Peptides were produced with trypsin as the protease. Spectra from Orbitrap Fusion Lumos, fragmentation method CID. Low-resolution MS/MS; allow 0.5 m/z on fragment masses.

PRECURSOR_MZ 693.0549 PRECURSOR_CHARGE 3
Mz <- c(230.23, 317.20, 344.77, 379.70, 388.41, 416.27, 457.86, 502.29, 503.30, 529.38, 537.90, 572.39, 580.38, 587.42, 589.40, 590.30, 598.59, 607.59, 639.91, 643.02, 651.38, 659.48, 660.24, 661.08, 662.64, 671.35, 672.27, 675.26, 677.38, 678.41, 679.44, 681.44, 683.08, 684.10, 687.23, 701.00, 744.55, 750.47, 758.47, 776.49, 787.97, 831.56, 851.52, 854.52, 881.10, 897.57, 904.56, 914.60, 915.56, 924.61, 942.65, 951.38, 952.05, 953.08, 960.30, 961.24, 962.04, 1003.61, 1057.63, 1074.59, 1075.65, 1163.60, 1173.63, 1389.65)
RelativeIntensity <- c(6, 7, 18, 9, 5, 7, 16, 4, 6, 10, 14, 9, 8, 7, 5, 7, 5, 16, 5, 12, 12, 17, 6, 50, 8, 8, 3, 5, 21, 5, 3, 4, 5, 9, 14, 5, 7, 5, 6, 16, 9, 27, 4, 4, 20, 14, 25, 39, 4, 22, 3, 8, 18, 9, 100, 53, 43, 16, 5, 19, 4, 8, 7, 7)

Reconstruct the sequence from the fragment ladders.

The precursor at m/z 693.0549 with charge 3+ has a neutral mass of 2076.143 Da.

In the y series, reading runs from the C-terminus and begins at water plus a proton (19.018):
y ion 589.40: +570.38 = a gap of unknown composition
y ion 914.60: +325.20 = a gap of unknown composition
y ion 1074.59: +159.99 = C(+57.02)
y ion 1173.63: +99.04 = V
Mass difference, last y ion to MH+: 903.52 = a gap of unknown composition

b ions in order from the N-terminus, measured from a proton (1.007):
b1 317.20: +316.19 = S with the terminal +229.16
b2 416.27: +99.07 = V
b3 503.30: +87.03 = S
b4 590.30: +87.00 = S
b5 677.38: +87.08 = S
b6 776.49: +99.11 = V
b7 904.56: +128.07 = Q
b8 1003.61: +99.05 = V
b9 1163.60: +159.99 = C(+57.02)
b11 1389.65: +226.05 = a gap, perhaps E + P, or L/I + L/I

Between the cleavages of b 1389.65 and y 589.40, by the precursor mass: 99.11 = V

Sequence with mass gaps: [+229.1629]-SVSSSVQVC[+57.0215]{226.05}V{570.38}.

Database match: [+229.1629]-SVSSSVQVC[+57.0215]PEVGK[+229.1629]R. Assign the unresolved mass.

- PE: calculated 226.095, observed 226.05
- GK[+229.1629]R: calculated 570.380, observed 570.38
Its calculated mass is 2076.140 Da, and the precursor gives 2076.143.

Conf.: secure, 99%
Marked peaks:
589.40	y3
344.77	y4++
914.60	y6
457.86	y6++
1074.59	y7
537.90	y7++
1173.63	y8
587.42	y8++
651.38	y9++
701.00	y10++
744.55	y11++
787.97	y12++
831.56	y13++
881.10	y14++
317.20	b1
416.27	b2
503.30	b3
590.30	b4
677.38	b5
776.49	b6
904.56	b7
1003.61	b8
502.29	b8++
1163.60	b9
1389.65	b11
952.05	b14++
897.57	y6-NH3
1057.63	y7-NH3
659.48	b5-H2O
758.47	b6-H2O
388.41	a2
572.39	b4-H2O or y3-NH3
687.23	precursor-H2O+++
678.41	b5 13C
915.56	y6 13C
1075.65	y7 13C